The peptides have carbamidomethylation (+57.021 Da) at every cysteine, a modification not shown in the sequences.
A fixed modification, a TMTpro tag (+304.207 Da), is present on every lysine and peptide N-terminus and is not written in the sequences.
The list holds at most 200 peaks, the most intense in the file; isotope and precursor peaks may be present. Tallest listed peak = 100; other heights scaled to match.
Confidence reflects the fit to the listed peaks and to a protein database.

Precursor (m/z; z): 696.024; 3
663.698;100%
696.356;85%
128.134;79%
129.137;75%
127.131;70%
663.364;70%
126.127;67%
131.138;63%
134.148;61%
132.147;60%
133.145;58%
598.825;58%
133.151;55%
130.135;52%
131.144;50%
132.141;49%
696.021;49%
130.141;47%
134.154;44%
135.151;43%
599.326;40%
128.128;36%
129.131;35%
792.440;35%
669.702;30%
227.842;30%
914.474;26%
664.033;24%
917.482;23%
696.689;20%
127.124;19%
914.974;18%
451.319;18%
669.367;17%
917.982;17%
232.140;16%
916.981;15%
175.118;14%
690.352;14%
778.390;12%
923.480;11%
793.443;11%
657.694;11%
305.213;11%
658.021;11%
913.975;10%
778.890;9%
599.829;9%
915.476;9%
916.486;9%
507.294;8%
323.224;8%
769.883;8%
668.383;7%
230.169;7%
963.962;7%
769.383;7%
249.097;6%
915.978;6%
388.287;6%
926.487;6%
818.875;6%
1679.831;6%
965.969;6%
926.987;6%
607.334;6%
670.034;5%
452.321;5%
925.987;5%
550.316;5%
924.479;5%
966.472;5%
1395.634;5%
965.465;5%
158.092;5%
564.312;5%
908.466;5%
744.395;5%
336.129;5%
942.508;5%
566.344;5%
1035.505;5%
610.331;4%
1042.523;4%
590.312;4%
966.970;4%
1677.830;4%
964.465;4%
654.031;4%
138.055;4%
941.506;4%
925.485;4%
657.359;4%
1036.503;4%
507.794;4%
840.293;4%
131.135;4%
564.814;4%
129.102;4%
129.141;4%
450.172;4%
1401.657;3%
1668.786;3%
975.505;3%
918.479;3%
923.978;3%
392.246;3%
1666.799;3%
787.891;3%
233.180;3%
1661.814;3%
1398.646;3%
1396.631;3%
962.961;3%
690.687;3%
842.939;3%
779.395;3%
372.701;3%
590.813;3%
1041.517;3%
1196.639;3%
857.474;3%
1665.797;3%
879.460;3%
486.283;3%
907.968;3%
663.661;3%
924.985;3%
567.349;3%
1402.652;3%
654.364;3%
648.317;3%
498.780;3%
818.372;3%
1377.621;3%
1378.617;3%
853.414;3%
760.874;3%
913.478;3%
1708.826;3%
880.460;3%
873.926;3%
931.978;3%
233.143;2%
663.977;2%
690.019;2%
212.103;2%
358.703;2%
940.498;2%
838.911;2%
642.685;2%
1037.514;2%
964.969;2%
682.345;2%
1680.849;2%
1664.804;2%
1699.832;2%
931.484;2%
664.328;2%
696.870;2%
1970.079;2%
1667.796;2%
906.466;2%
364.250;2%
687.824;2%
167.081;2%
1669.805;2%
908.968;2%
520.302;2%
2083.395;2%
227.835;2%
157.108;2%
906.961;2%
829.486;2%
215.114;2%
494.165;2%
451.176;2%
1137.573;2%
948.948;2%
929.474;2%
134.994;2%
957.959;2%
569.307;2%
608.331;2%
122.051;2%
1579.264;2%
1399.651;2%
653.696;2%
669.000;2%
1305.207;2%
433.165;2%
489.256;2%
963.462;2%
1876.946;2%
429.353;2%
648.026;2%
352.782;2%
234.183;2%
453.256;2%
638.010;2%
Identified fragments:
  451.32 y1 +K
  566.34 y2 +D
  792.44 y4 +PE
  392.25 b1 +S
  520.30 b2 +Q
  607.33 b3 +S
  744.40 b4 +H
  372.70 b4^2+
  857.47 b5 +L
  507.29 b6^2+ +R
  564.31 b7^2+ +N
  818.37 b11^2+
  975.51 y6-H3PO4
  838.91 y11-H2O^2+
  590.31 b3-NH3
  498.78 b6-NH3^2+
  1196.64 b8-H3PO4
  598.83 b8-H3PO4^2+
  687.82 b9-NH3^2+
  769.38 b11-H3PO4^2+
  364.25 a1
  829.49 a5
  663.36 prec-H3PO4^3+
  690.02 prec-H2O^3+
  690.35 prec-NH3^3+
  696.02 prec^3+
  305.21 tag ion
  126.13 reporter ion
  127.12 reporter ion
  127.13 reporter ion
  128.13 reporter ion
  128.13 reporter ion
  129.13 reporter ion
  129.14 reporter ion
  129.14 reporter ion
  130.14 reporter ion
  130.14 reporter ion
  131.14 reporter ion
  131.14 reporter ion
  131.14 reporter ion
  132.14 reporter ion
  132.15 reporter ion
  133.15 reporter ion
  133.15 reporter ion
  134.15 reporter ion
  134.15 reporter ion
  135.15 reporter ion
  452.32 y1 isotope
  507.79 b6^2+ isotope
  564.81 b7^2+ isotope
  567.35 y2 isotope
  599.33 b8-H3PO4^2+ isotope
  599.83 b8-H3PO4^2+ 2nd isotope
  663.70 prec-H3PO4^3+ isotope
  664.03 prec-H3PO4^3+ 2nd isotope
  690.69 prec-NH3^3+ isotope
  696.36 prec^3+ isotope
  696.69 prec^3+ 2nd isotope
  769.88 b11-H3PO4^2+ isotope
  793.44 y4 isotope
Leading candidate: SQSHLRNS[+79.9663]PEDK
Match confidence: 99%
Protein match: Eukaryotic translation initiation factor 4E-binding protein 1 (EIF4EBP1, Q13541)
Specificity: one end was not made by the enzyme

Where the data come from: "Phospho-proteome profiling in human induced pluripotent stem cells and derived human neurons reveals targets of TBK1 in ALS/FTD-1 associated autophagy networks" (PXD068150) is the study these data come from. Species of origin: Homo sapiens. Experimental condition: method: TMTpro 18-plex, Orbitrap HCD MS2. Proteolysis: trypsin. Tandem mass spectra were obtained by HCD.